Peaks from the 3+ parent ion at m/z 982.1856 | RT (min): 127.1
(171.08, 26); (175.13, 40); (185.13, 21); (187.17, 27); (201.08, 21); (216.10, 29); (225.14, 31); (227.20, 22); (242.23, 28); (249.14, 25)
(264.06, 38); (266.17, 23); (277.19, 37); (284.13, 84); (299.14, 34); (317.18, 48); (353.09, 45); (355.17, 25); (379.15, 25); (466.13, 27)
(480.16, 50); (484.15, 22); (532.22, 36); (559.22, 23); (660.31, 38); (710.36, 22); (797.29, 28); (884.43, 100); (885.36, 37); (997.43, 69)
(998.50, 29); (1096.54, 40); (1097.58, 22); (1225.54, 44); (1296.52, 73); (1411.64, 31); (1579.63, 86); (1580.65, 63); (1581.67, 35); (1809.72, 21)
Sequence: TSQYLLSTLKETPADAEVISHQLMLR - very high
PTMs: none; Calculated monoisotopic mass: 2943.5376 Da; Error: -0.9 ppm; Bonds covered: 14 of 25; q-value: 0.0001; Measured neutral mass: 2943.535 Da; Residues whose order the peaks leave open: T1-Q3, L5-K10, E11-T12, P13-A14, L23-L25
Assigned peaks: 171.08 [b2-H2O]; 175.13 [y1]; 299.14 [b3-H2O]; 317.18 [b3]; 480.16 [b4]; 532.22 [y4]; 559.22 [b10-H2O²⁺]; 660.31 [y5]; 797.29 [y6]; 884.43 [y7]; 885.36 [y7 M+1]; 997.43 [y8]; 998.50 [y8 M+1]; 1096.54 [y9]; 1097.58 [y9 M+1]; 1225.54 [y10]; 1296.52 [y11]; 1411.64 [y12]; 1579.63 [y14]; 1580.65 [y14 M+1]; 1809.72 [y16]

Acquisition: The sample derives from Escherichia coli. Sample conditions: material: cells. Digestion: trypsin. Instrument for these spectra: Orbitrap Fusion Lumos. Fragments were measured at unit resolution, so match them within 0.5 m/z.